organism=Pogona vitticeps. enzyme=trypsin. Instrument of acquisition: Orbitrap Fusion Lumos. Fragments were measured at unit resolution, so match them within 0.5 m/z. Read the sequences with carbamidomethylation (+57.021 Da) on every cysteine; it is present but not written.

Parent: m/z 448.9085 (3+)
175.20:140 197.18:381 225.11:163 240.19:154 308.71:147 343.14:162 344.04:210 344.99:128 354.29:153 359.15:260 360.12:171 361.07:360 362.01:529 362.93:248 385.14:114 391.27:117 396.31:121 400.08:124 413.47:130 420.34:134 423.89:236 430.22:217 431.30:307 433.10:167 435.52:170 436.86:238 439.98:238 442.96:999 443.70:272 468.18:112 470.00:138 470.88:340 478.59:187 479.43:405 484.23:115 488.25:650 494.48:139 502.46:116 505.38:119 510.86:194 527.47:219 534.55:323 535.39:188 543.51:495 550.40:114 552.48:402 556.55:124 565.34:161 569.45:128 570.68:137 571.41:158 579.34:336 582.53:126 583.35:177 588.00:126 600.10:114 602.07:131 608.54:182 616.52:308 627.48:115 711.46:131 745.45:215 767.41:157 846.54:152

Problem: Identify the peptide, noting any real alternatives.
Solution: {"QLEQTEKELAR": "confident, 99%"}

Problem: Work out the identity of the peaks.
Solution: {"442.96": "p-H2O+++", "488.25": "y4", "552.48": "y9++", "616.52": "y5", "359.15": "y3", "423.89": "y7++", "745.45": "y6", "225.11": "b2-NH3", "343.14": "a3", "846.54": "y7", "308.71": "y5++", "175.20": "y1", "550.40": "b9++"}

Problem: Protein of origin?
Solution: Oligomycin sensitivity conferral protein (ATP5PO, A0ABM5FXS5), residues 52 to 62.